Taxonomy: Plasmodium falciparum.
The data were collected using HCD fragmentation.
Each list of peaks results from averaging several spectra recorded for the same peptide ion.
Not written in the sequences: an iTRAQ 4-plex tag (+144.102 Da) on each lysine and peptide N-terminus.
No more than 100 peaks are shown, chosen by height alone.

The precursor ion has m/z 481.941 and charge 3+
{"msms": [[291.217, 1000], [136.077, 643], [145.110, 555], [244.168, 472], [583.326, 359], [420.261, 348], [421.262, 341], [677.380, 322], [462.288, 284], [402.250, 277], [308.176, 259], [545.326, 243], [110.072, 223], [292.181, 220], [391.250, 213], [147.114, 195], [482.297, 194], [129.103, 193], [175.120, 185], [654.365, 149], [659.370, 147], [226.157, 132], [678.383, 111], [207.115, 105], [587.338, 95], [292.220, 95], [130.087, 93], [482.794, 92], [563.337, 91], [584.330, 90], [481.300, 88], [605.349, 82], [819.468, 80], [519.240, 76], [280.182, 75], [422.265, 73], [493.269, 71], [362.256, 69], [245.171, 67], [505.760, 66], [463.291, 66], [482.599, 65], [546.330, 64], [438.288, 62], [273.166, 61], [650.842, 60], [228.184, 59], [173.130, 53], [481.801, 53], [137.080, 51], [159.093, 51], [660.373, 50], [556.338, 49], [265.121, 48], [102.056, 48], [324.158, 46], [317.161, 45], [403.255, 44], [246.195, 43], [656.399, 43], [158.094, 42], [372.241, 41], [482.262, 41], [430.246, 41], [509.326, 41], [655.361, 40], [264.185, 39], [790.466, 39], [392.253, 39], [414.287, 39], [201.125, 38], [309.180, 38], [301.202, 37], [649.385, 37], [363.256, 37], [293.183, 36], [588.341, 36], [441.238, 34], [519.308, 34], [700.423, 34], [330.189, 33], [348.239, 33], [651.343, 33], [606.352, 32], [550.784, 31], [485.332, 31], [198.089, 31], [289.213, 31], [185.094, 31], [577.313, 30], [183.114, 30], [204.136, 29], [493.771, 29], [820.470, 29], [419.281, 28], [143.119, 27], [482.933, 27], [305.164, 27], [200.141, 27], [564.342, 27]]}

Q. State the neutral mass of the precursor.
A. It comes to 1442.801 Da, via (m/z − 1.00728) × 3.

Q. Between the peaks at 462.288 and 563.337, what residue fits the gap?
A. The gap comes to 101.049. The residue that fits is threonine (T), residue mass 101.048.

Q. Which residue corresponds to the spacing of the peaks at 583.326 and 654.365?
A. They sit 71.039 apart, and that matches alanine (A) (residue mass 71.037).

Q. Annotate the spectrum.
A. [(291.22, "y1+"), (420.26, "y2+"), (583.33, "y3+"), (654.37, "y4+"), (292.18, "b1+"), (391.25, "b2+"), (462.29, "b3+"), (563.34, "b4+"), (677.38, "b5+"), (790.47, "b6+"), (402.25, "y2-H2O+"), (545.33, "b4-H2O+"), (659.37, "b5-H2O+"), (264.19, "a1+"), (649.39, "a5+"), (102.06, "Imm-E"), (136.08, "Imm-Y"), (145.11, "cleaved tag"), (137.08, "Imm-Y isotope"), (292.22, "y1+ isotope"), (293.18, "b1+ isotope"), (392.25, "b2+ isotope"), (403.26, "y2-H2O+ isotope"), (463.29, "b3+ isotope"), (546.33, "b4-H2O+ isotope"), (564.34, "b4+ isotope"), (584.33, "y3+ isotope"), (655.36, "y4+ isotope"), (660.37, "b5-H2O+ isotope"), (678.38, "b5+ isotope")]

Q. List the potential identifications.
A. FVATNIAYEK
Confidence: firm, 99%

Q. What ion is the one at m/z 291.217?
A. You are looking at y1+ at m/z 291.217, which corresponds to the last residue (K), charge 1+.